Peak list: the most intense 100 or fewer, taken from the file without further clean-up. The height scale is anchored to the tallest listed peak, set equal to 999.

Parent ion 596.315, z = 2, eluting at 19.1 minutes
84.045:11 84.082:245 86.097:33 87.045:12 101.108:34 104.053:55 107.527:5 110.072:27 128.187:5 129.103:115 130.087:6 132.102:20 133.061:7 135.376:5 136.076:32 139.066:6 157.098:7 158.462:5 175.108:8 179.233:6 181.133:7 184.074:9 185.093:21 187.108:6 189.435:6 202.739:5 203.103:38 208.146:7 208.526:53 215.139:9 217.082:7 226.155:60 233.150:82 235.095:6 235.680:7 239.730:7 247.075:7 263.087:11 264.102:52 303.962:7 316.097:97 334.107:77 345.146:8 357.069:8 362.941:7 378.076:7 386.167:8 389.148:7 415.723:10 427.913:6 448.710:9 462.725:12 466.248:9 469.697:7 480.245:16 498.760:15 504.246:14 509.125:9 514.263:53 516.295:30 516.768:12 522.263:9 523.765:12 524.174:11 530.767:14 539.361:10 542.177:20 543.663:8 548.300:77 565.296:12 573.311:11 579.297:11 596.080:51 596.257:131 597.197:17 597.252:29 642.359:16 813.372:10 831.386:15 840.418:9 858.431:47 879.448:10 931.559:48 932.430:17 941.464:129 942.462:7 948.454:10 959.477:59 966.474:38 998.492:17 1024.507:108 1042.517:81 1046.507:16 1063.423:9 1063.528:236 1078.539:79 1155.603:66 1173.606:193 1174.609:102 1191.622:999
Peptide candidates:
1) KPSNSKSETTL: 99%
Formula: C49H86N14O20
Explained intensity: 53%
Backbone bonds with an ion: 8 of 10
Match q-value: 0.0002
Protein's organism: Homo sapiens
Order not shown by the fragments: N4-S5, S7-E8
Fragment matches: 132.102 = y1, 233.150 = y2, 879.448 = y8, 966.474 = y9, 1063.528 = y10, 226.155 = b2, 514.263 = b5, 642.359 = b6, 858.431 = b8, 959.477 = b9, 480.245 = b9++, 530.767 = b10++, 215.139 = y2-H2O, 1046.507 = y10-NH3, 208.146 = b2-H2O, 840.418 = b8-H2O, 941.464 = b9-H2O, 1042.517 = b10-H2O, 101.108 = a1, 1191.622 = p, 386.167 = internal-PSNS, 84.045 = imm(E-H2O), 84.082 = imm(K-NH3), 86.097 = imm(L/I), 942.462 = b9-H2O iso1

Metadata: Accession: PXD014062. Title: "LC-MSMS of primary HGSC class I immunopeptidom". Origin (species): Homo sapiens. Experimental condition: material: ovarian tumor tissue; clinical group: high-grade serous ovarian carcinoma; extract: MHC class I immunoprecipitated peptides (W6/32). The spectra come from peptides that were not subjected to protease digestion. Spectrometer: Q Exactive HF.